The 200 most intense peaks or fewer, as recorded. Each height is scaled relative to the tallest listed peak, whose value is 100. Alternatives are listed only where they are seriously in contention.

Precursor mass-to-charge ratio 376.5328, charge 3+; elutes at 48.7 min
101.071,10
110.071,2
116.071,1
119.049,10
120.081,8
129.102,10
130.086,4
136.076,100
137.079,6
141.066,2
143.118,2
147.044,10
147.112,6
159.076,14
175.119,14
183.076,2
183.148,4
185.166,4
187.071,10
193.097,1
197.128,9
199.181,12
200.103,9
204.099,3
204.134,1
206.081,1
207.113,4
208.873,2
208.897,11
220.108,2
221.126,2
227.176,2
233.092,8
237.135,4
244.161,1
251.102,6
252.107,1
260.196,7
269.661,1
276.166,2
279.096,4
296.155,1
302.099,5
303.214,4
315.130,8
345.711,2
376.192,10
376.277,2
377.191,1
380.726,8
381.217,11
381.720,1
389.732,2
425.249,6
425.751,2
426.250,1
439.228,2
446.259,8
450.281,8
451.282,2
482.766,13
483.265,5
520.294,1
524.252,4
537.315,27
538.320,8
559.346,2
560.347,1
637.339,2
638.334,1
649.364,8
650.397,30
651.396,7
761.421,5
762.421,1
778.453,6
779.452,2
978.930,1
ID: YDAQLSFKR - very high
Calculated monoisotopic mass: 1126.5771 Da; Precursor mass error: -0.5 ppm; From protein: 23S rRNA (Uracil-5-)-methyltransferase RumA (BSQ49_01930, A0A3Q8CC92); Organism: Liquorilactobacillus hordei; Order not fixed by the main ion series: none
Ions assigned: 136.076 [imm. Y], 650.397 [y5+], 537.315 [y4+], 159.076 [int(DA-CO)], 175.119 [y1+], 482.766 [y8++], 381.217 [y6-NH3++], 101.071 [imm. Q], 187.071 [int(DA)], 200.103 [int(AQ)], 315.130 [int(DAQ)], 120.081 [imm. F], 380.726 [y6-H2O++], 450.281 [y3+], 538.320 [y4+ iso1], 651.396 [y5+ iso1], 425.249 [y7++], 137.079 [imm. Y iso1], 778.453 [y6+], 251.102 [a2+], 483.265 [y8++ iso1], 761.421 [y6-NH3+], 279.096 [b2+], 303.214 [y2+], 425.751 [y7++ iso1], 779.452 [y6+ iso1], 389.732 [y6++], 451.282 [y3+ iso1], 381.720 [y6-NH3++ iso1], 520.294 [y4-NH3+], 426.250 [y7++ iso2], 762.421 [y6-NH3+ iso1], 252.107 [a2+ iso1]

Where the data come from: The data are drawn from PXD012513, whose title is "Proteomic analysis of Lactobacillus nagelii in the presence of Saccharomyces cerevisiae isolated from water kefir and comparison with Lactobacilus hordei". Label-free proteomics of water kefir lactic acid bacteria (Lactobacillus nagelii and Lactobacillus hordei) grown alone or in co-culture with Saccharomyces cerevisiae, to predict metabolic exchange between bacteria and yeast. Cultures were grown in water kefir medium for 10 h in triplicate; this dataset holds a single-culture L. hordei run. The sample: organism: Liquorilactobacillus hordei; strain: TMW 1.1822; material: whole culture cells; treatment: none (single culture); time: 10 hour; medium: water kefir medium. The digesting enzyme was trypsin. Mass spectrometer: Q Exactive HF. Fragmentation method: HCD.